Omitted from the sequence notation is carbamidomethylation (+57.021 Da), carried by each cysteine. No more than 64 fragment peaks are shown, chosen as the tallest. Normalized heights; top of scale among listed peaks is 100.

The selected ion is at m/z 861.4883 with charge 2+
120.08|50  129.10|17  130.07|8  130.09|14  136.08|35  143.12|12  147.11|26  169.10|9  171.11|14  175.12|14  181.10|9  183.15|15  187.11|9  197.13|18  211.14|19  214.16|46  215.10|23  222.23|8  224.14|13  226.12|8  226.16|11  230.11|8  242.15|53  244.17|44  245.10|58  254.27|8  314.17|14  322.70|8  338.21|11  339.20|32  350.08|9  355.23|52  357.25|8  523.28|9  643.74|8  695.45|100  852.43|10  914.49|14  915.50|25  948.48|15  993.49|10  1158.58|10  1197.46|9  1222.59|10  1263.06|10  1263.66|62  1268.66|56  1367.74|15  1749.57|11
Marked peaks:
* 147.11 = y1
* 244.17 = y2
* 357.25 = y3
* 695.45 = y6
* 1268.66 = y11
* 1367.74 = y12
* 242.15 = b2
* 355.23 = b3
* 129.10 = y1-H2O
* 130.09 = y1-NH3
* 226.16 = y2-H2O
* 224.14 = b2-H2O
* 338.21 = b3-NH3
* 214.16 = a2
* 183.15 = internal LP-CO
* 187.11 = internal VD-CO
* 211.14 = internal LP
* 215.10 = internal VD
* 226.12 = internal PQ
* 339.20 = internal PQI
Match: QLLVDELTDPQILPK (confident, 99%)
Chemical formula: C78H132N18O25
Calculated mass: 1720.9611 Da
Precursor error: +0.5 ppm
Intensity explained: 54%
Bond coverage: 7 of 14
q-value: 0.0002
Observed mass: 1720.962 Da
Stretches of unproven order: Q1-L2, D5-D9, P10-I12

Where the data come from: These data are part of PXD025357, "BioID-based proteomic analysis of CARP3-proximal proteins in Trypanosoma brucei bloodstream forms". Biological source: Trypanosoma brucei. Conditions of this sample: material: cells; time: bloodstream form. The proteins had been digested by trypsin. Spectra were acquired on Q Exactive. Peaks come from MaxQuant's processed lists, in which most multiply charged fragments are given as 1+.